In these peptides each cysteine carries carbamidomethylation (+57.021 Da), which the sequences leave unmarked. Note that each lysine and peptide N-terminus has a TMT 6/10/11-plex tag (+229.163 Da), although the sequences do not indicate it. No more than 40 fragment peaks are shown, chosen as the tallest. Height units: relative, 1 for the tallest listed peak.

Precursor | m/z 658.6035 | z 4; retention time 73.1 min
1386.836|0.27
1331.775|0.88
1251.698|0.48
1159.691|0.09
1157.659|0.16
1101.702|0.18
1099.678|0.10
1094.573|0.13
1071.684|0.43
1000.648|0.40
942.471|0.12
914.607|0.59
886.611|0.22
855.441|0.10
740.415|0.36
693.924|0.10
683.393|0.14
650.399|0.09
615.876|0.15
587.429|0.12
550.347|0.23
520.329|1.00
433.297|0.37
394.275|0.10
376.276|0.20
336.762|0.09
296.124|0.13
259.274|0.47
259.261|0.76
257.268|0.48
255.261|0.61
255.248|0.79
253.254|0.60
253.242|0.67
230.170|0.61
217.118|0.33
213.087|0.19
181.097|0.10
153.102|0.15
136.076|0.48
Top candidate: KVTVNTEM[Oxidation]TPDSNGYSGK - firm
Modified residues: oxidation on M8
Monoisotopic mass: 2630.3830 Da
Mass error: +0.7 ppm
Intensity explained: 32%
Bond coverage: 11 of 17
Residues the ladder does not order: V2-T3, M8-N13
Ions assigned: 136.076 -> imm Y; 230.170 -> cleaved tag; 376.276 -> y1; 394.275 -> b3^2+; 433.297 -> y2; 520.329 -> y3; 587.429 -> b1; 615.876 -> b7^2+; 683.393 -> y4; 740.415 -> y5; 886.611 -> b4; 1000.648 -> b5; 1101.702 -> b6

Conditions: Organism: Mytilus galloprovincialis. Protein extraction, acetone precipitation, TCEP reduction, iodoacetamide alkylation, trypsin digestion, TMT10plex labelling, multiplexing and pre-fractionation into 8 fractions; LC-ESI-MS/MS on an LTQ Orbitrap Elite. Experimental condition: material: oocytes; multiplexed conditions: seawater control, DMSO 1.5 M, ethylene glycol 1.5 M, each cryoprotectant with flash freezing or monitored slow freezing; fraction: 4. Digestion was done with trypsin. Instrument for these spectra: LTQ Orbitrap Elite.